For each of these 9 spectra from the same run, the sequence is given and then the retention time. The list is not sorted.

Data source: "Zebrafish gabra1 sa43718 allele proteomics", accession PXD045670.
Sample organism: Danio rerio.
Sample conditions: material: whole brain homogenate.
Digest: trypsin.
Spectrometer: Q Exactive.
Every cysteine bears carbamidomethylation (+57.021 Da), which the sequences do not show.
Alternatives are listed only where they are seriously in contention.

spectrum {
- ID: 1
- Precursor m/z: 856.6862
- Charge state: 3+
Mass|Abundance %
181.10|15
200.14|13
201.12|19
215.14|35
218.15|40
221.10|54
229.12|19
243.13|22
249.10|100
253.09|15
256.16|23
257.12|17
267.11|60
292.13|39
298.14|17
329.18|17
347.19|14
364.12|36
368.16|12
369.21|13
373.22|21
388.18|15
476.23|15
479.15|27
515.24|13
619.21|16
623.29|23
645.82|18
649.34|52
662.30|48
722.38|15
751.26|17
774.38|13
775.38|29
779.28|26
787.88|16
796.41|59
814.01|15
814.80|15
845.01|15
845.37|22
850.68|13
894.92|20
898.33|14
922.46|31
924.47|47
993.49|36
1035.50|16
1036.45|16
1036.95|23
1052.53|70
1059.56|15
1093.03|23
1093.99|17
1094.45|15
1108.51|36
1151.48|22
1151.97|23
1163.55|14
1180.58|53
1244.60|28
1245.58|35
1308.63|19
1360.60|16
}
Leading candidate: EHDDGTNFEYDHDAFLGEEEAK - 99%
Fragment annotation: 249.10 [b2-18], 267.11 [b2], 662.30 [y6], 218.15 [y2], 993.49 [y9], 364.12 [b3-18], 1108.51 [y10], 1245.58 [y11], 922.46 [y8], 775.38 [y7], 479.15 [b4-18], 779.28 [b13-18^2+], 1036.95 [y18^2+ isotope], 623.29 [y11^2+], 1151.48 [y20^2+], 201.12 [y2-17], 329.18 [y3-18], 751.26 [b7-18], 1036.45 [y18^2+], 1360.60 [y12], 476.23 [y4], 814.80 [b14-18^2+], 253.09 [int HD], 898.33 [b8-18], 347.19 [y3], 850.68 [parent-18^3+], 200.14 [y2-18]
Apparently also in the isolation window: GVVEPAEVVDNGDQTHTVSYVPTR, 3+, precursor 857.09. Ions: 256.16 [b3], 373.22 [y3], 722.38 [y6], 1059.56 [y9]
Elution time: 146.7 minutes

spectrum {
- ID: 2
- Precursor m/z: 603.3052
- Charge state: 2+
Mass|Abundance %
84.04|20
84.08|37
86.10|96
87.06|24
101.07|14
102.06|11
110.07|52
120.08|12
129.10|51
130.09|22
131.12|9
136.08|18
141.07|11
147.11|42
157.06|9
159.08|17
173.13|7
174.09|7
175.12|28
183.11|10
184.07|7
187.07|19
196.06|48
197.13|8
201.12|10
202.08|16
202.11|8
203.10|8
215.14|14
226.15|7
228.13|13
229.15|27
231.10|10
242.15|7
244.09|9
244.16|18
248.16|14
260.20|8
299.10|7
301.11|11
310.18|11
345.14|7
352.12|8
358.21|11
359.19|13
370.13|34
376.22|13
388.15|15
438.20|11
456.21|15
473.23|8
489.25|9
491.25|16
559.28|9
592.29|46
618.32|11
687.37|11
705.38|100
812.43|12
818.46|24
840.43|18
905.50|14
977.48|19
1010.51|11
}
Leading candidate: ADNSILTDQTK - 99%
Fragment annotation: 705.38 [y6], 86.10 [L/I immonium], 129.10 [y1-18], 592.29 [y5], 147.11 [y1], 84.08 [K-17 immonium], 370.13 [b4-18], 87.06 [N immonium], 818.46 [y7], 130.09 [y1-17], 84.04 [Q-17 immonium], 187.07 [b2], 159.08 [a2], 491.25 [y4], 202.08 [int NS], 388.15 [b4], 215.14 [int LT], 905.50 [y8], 248.16 [y2], 101.07 [Q immonium], 376.22 [y3], 359.19 [y3-17], 358.21 [y3-18], 687.37 [y6-18], 301.11 [b3], 201.12 [int SI], 183.11 [int SI-18], 244.09 [int DQ], 559.28 [y10-17^2+], 473.23 [y4-18], 197.13 [int LT-18], 345.14 [int TDQ], 173.13 [int SI-28], 174.09 [int NS-28], 184.07 [int NS-18]
Elution time: 106.0 minutes

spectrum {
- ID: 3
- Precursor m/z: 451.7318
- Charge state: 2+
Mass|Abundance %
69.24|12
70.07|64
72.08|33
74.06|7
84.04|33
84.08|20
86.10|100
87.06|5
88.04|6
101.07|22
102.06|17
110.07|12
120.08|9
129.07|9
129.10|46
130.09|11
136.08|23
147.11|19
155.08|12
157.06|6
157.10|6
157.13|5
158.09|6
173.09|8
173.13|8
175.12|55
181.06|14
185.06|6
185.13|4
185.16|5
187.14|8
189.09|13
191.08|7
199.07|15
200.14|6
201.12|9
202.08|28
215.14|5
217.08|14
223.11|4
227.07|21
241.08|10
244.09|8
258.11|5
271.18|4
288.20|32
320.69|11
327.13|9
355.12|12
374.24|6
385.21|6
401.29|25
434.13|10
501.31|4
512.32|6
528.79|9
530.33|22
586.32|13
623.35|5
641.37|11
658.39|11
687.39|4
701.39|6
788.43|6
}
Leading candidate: EDQELLR - 99%
Fragment annotation: 86.10 [L/I immonium], 175.12 [y1], 84.04 [E-18 immonium], 288.20 [y2], 401.29 [y3], 101.07 [Q immonium], 530.33 [y4], 227.07 [b2-18], 102.06 [a1], 217.08 [a2], 355.12 [b3-18], 641.37 [y5-17], 658.39 [y5], 320.69 [y5-18^2+], 88.04 [D immonium], 512.32 [y4-18], 158.09 [y1-17], 271.18 [y2-17]
Elution time: 100.8 minutes

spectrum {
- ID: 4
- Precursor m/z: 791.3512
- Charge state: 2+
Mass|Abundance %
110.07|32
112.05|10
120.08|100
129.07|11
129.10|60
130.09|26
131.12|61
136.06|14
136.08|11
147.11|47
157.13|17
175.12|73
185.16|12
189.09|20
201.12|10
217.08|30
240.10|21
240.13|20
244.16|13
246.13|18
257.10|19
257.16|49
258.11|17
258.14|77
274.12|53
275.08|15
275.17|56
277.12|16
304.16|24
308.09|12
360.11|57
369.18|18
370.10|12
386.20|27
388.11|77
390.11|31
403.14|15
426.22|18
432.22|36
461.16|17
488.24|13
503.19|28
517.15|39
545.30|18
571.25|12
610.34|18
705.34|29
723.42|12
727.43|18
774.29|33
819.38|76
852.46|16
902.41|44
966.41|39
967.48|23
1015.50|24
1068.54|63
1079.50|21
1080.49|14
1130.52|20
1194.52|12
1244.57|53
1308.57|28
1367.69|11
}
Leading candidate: LCNDLM(+15.99)NCLQER - 90%
Fragment annotation: 819.38 [y6], 175.12 [y1], 274.12 [b2], 1244.57 [y10-64], 902.41 [y7-64], 966.41 [y7], 432.22 [y3], 390.11 [int CND], 705.34 [y5], 1308.57 [y10], 503.19 [b4], 304.16 [y2], 1015.50 [y8-64], 1079.50 [y8], 1130.52 [y9-64], 545.30 [y4], 246.13 [a2], 1194.52 [y9]
Elution time: 129.5 minutes

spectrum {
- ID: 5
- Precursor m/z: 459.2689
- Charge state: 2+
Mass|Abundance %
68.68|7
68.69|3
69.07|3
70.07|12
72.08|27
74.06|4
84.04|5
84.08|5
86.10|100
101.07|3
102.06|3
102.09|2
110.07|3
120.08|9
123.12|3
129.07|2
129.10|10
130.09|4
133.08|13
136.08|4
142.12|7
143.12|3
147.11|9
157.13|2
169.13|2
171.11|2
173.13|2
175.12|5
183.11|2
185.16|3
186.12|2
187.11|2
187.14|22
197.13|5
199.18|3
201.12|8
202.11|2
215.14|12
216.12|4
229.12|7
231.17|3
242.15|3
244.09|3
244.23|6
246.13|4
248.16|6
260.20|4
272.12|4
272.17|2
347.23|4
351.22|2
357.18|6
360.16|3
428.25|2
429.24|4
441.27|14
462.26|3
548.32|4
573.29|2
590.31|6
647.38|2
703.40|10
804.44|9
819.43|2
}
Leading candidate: ITLQDVTK - 99%
Fragment annotation: 86.10 [L/I immonium], 72.08 [V immonium], 187.14 [a2], 215.14 [b2], 129.10 [y1-18], 703.40 [y6], 804.44 [y7], 147.11 [y1], 201.12 [int VT], 590.31 [y5], 248.16 [y2], 357.18 [int LQD], 197.13 [b2-18], 84.08 [K-17 immonium], 84.04 [Q-17 immonium], 74.06 [T immonium], 347.23 [y3], 130.09 [y1-17], 242.15 [int LQ], 462.26 [y4], 101.07 [Q immonium], 244.09 [int QD], 573.29 [y5-17], 183.11 [int VT-18], 173.13 [int VT-28]
Elution time: 126.1 minutes

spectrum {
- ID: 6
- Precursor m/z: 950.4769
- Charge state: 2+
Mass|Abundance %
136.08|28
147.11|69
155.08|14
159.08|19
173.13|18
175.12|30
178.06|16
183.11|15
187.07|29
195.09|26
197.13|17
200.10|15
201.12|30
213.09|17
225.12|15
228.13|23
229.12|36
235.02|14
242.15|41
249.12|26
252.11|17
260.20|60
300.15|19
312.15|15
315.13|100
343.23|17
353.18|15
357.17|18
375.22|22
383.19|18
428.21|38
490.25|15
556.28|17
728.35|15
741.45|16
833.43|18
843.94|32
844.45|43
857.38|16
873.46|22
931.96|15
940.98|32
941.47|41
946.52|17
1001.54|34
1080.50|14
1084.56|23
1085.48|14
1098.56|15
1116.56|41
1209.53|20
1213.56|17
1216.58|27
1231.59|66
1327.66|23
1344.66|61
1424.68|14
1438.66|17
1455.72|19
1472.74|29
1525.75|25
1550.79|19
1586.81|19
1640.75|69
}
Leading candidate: DAQLQLDDALRGNDDLK - 99%
Fragment annotation: 315.13 [b3], 147.11 [y1], 1640.75 [b15], 1231.59 [y11], 1344.66 [y12], 260.20 [y2], 242.15 [int QL], 941.47 [parent-18^2+], 1116.56 [y10], 428.21 [b4], 229.12 [int LD], 1001.54 [y9], 201.12 [int LD-28], 187.07 [b2], 1472.74 [y13], 1327.66 [y12-17], 375.22 [y3], 159.08 [a2], 300.15 [int DAL], 1455.72 [y13-17], 357.17 [int QLD], 1213.56 [y11-18], 556.28 [b5], 728.35 [y13-17^2+], 490.25 [y4], 1098.56 [y10-18], 200.10 [int AQ]
Elution time: 154.1 minutes

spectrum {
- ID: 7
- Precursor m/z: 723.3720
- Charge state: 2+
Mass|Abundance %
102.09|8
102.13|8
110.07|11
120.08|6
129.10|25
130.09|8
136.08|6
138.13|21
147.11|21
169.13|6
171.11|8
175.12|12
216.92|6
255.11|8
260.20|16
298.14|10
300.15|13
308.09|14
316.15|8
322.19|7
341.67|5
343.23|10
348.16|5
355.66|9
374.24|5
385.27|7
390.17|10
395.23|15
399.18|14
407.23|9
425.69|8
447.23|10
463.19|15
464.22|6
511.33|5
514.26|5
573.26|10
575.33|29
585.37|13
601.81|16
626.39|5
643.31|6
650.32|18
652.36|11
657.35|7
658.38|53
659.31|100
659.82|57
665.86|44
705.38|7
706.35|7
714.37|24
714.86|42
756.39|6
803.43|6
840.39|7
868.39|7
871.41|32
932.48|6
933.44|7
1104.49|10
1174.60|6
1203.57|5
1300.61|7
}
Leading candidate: DRLEELDANSRK - 99%
Fragment annotation: 665.86 [y11^2+], 714.86 [parent-17^2+], 871.41 [b7], 575.33 [y5], 129.10 [y1-18], 714.37 [parent-18^2+], 147.11 [y1], 650.32 [b11^2+], 300.15 [int LDA], 255.11 [b2-17], 130.09 [y1-17], 657.35 [y11-17^2+], 756.39 [b6], 1174.60 [y10], 932.48 [y8], 803.43 [y7], 643.31 [b5], 514.26 [b4]
Elution time: 93.6 minutes

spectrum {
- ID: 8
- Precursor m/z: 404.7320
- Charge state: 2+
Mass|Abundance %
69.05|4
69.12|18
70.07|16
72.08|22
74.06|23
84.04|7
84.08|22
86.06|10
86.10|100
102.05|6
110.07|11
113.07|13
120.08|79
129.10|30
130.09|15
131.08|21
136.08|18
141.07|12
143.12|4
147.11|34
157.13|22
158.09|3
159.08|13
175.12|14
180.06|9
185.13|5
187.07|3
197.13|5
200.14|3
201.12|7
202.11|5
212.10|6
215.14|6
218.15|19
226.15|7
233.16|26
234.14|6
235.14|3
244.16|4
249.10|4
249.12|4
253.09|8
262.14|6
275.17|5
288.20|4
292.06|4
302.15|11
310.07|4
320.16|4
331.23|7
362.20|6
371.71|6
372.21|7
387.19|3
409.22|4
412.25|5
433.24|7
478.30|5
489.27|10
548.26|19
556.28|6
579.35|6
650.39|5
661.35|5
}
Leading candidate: GTATFIAK - 99%
Fragment annotation: 86.10 [L/I immonium], 120.08 [F immonium], 147.11 [y1], 129.10 [y1-18], 74.06 [T immonium], 84.08 [K-17 immonium], 157.13 [int IA-28], 131.08 [a2], 218.15 [y2], 130.09 [y1-17], 159.08 [b2], 141.07 [b2-18], 302.15 [int ATF-18], 433.24 [int ATFI], 331.23 [y3], 201.12 [y2-17], 212.10 [b3-18], 362.20 [int TFI], 579.35 [y5], 650.39 [y6], 185.13 [int IA], 478.30 [y4], 320.16 [int ATF], 249.12 [int TF], 200.14 [y2-18]
Elution time: 93.9 minutes

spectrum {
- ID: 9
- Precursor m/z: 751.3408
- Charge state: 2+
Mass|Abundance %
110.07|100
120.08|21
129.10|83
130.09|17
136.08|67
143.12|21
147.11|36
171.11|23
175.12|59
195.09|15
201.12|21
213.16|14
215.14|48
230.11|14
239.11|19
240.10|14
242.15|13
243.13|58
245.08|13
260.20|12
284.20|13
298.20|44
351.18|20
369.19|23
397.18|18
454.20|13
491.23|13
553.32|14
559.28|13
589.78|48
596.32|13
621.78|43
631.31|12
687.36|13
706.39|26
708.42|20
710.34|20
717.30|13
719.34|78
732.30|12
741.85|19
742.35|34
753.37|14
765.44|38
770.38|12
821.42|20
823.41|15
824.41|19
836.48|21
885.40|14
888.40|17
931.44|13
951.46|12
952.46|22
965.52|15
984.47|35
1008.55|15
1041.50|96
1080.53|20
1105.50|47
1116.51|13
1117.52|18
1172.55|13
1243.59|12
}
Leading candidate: TGTHGYDM(+15.99)STFIR - 99%
Fragment annotation: 110.07 [H immonium], 1041.50 [y9-64], 719.34 [parent-64^2+], 136.08 [Y immonium], 175.12 [y1], 589.78 [y10-64^2+], 1105.50 [y9], 621.78 [y10^2+], 984.47 [y8-64], 706.39 [y6-64], 369.19 [a4], 120.08 [F immonium], 821.42 [y7-64], 397.18 [b4], 454.20 [b5], 732.30 [b7], 770.38 [y6]
Elution time: 112.8 minutes